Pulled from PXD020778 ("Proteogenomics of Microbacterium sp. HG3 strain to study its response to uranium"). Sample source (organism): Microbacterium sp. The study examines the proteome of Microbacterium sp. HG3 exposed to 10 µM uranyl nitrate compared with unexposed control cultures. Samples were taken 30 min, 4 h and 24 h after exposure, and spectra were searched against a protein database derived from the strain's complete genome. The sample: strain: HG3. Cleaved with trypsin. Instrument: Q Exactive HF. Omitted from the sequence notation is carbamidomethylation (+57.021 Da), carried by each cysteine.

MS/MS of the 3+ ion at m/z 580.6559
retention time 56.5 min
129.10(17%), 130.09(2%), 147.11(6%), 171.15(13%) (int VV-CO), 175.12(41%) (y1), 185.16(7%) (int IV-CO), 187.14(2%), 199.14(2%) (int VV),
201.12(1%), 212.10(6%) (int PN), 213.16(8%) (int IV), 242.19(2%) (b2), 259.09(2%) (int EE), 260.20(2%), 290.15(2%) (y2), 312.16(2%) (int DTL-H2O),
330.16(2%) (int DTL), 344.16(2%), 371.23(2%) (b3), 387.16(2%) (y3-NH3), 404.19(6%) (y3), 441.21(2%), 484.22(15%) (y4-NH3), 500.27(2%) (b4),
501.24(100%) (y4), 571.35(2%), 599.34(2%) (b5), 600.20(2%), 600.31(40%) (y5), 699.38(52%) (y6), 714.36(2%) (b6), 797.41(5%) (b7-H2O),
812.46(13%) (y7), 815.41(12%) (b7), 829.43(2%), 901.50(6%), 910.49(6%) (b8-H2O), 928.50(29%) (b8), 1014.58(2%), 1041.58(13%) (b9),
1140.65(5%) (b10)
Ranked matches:
  LKEEVDTLIVVPNDR, secure, 98%
Modifications: none; Calculated mass: 1738.9465 Da; Precursor error: -0.4 ppm; Bonds covered: 13 of 14; Observed mass: 1738.946 Da